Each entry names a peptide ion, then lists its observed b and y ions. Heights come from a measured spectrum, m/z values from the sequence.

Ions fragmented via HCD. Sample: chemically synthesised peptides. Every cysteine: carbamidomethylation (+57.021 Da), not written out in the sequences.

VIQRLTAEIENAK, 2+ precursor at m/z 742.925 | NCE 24
147.113   8789 <y1>; 218.150   4219 <y2>; 332.193   8496 <y3>
461.235   3745 <y4>; 574.320   3503 <y5>; 577.332   4031 <b10++>
669.872   10000 <b12++>; 911.531   8301 <b8>; 1024.615   4407 <b9>
1153.658   9316 <b10>; 1338.738   7856 <b12>

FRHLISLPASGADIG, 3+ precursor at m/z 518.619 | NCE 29
189.123   1757 <y2>; 277.664   119 <b4++>; 304.177   355 <b2>
334.206   288 <b5++>; 377.722   789 <b6++>; 434.264   2205 <b7++>
441.236   386 <b3>; 482.790   1656 <b8++>; 518.309   4971 <b9++>
554.320   1094 <b4>; 561.825   1885 <b10++>; 590.335   3787 <b11++>
625.854   2260 <b12++>; 667.404   2837 <b5>; 683.367   10000 <b13++>
687.331   208 <y8>; 754.436   916 <b6>; 867.520   7661 <b7>
1035.610   1252 <b9>; 1179.663   150 <b11>

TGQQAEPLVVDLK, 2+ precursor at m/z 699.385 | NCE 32
147.113   1221 <y1>; 159.076   2031 <b2>; 260.197   3403 <y2>
287.135   3901 <b3>; 343.726   31 <y6++>; 375.224   2852 <y3>
392.252   615 <y7++>; 415.194   1681 <b4>; 474.292   3909 <y4>
486.231   1340 <b5>; 556.322   65 <y10++>; 573.361   1927 <y5>
615.273   743 <b6>; 686.445   474 <y6>; 712.326   49 <b7>
783.497   10000 <y7>; 825.410   177 <b8>; 912.540   3010 <y8>
924.479   217 <b9>; 983.577   4646 <y9>; 1023.547   71 <b10>
1111.636   1437 <y10>; 1239.694   45 <y11>; 1296.716   48 <y12>

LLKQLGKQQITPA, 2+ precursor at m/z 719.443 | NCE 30
187.108   10000 <y2>; 227.175   559 <b2>; 288.155   2629 <y3>
355.270   234 <b3>; 455.298   77 <b8++>; 483.329   1483 <b4>
519.327   613 <b9++>; 575.869   728 <b10++>; 596.413   1077 <b5>
606.359   886 <y11++>; 626.393   2162 <b11++>; 653.434   272 <b6>
662.901   169 <y12++>; 674.919   269 <b12++>; 781.529   350 <b7>
785.452   130 <y7>; 842.473   789 <y8>; 909.588   241 <b8>
955.557   504 <y9>; 1037.647   580 <b9>; 1083.616   415 <y10>
1150.731   1461 <b10>; 1211.711   246 <y11>; 1251.778   2986 <b11>

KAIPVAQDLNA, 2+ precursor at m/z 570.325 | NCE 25
200.139   392 <b2>; 204.098   4192 <y2>; 290.694   72 <b6++>
313.223   10000 <b3>; 317.182   319 <y3>; 354.724   120 <b7++>
410.276   199 <b4>; 412.237   1110 <b8++>; 432.209   343 <y4>
468.779   716 <b9++>; 509.345   2281 <b5>; 525.801   872 <b10++>
560.267   402 <y5>; 580.382   1222 <b6>; 631.305   523 <y6>
708.440   1144 <b7>; 730.373   47 <y7>; 823.467   2664 <b8>
827.426   3267 <y8>; 936.551   3364 <b9>; 940.510   88 <y9>
1050.594   148 <b10>

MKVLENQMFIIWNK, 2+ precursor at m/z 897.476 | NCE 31
147.113   3101 <y1>; 260.143   7144 <b2>; 261.156   10000 <y2>
359.211   7490 <b3>; 447.235   8735 <y3>; 472.295   3347 <b4>
560.319   7578 <y4>; 561.278   1462 <b9++>; 601.338   1913 <b5>
673.403   2295 <y5>; 820.472   2600 <y6>; 951.512   1968 <y7>
1121.548   3647 <b9>; 1193.614   3408 <y9>; 1234.632   4946 <b10>
1322.656   5566 <y10>; 1347.716   4919 <b11>; 1435.740   7480 <y11>
1534.809   3176 <y12>

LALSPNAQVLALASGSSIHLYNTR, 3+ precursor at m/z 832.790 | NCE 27
175.119   291 <y1>; 185.128   6416 <b2>; 276.167   260 <y2>
298.213   3541 <b3>; 385.245   3683 <b4>; 390.210   647 <y3>
402.212   570 <y6++>; 458.754   167 <y7++>; 482.297   167 <b5>
502.270   164 <y8++>; 545.786   221 <y9++>; 553.273   1253 <y4>
574.296   350 <y10++>; 617.812   757 <y11++>; 653.331   978 <y12++>
666.357   1052 <y5>; 667.377   515 <b7>; 709.873   1027 <y13++>
745.392   1614 <y14++>; 795.436   316 <b8>; 801.934   2566 <y15++>
803.416   1692 <y6>; 851.468   1669 <y16++>; 894.504   488 <b9>
915.497   1429 <y17++>; 916.007   1376 <b19++>; 916.500   954 <y7>
951.016   1005 <y18++>; 1003.532   420 <y8>; 1007.588   130 <b10>
1008.037   915 <y19++>; 1056.563   10000 <y20++>; 1078.625   288 <b11>
1090.564   447 <y9>; 1100.079   3597 <y21++>; 1147.585   972 <y10>
1156.621   1277 <y22++>; 1192.140   312 <y23++>; 1234.617   1417 <y11>
1305.655   1509 <y12>; 1418.739   724 <y13>; 1489.776   681 <y14>
1602.860   444 <y15>; 1701.928   136 <y16>

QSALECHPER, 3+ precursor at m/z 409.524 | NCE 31
175.119   2333 <y1>; 201.111   237 <y3++>; 216.098   255 <b2>
269.640   1453 <y4++>; 304.162   557 <y2>; 349.656   3235 <y5++>
401.214   10000 <y3>; 414.177   3616 <y6++>; 470.719   3640 <y7++>
506.237   1710 <y8++>; 538.273   2189 <y4>; 549.753   609 <y9++>
698.304   1626 <y5>; 827.346   1210 <y6>; 940.431   364 <y7>